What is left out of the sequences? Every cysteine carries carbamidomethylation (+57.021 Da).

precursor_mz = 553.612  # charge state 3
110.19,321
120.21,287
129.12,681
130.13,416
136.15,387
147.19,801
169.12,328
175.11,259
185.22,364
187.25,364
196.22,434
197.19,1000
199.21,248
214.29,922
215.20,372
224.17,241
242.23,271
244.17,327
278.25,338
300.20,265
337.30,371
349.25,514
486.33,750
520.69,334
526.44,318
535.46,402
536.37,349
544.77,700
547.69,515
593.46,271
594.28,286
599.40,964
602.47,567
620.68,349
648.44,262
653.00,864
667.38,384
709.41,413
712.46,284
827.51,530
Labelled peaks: y1 147.19, y2 278.25, y3 349.25, y3++ 175.11, y4 486.33, y5 599.40, y5++ 300.20, y6 712.46, y7 827.51, y9++ 544.77, y10++ 602.47, y11++ 653.00, y12++ 709.41, b2 242.23, y1-H2O 129.12, y10-H2O++ 593.46, b2-H2O 224.17, b3-H2O 337.30, b6-H2O 667.38, a2 214.29, p-H2O+++ 547.69, imm(H) 110.19
Call: QLLTDNM(+15.99)DILHAMK (about even) / QILTDNM(+15.99)DILHAMK (about even)
Mass alone cannot separate the I and L versions.
Neutral mass: 1657.814 Da

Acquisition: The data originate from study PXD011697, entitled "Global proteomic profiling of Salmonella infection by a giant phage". Sample conditions: organism: Salmonella enterica serovar Typhimurium; material: cells; medium: M9CA medium with glucose. Protease used: trypsin. The instrument used was Orbitrap Fusion Lumos. Fragment masses are of low resolution, good to about 0.5 m/z.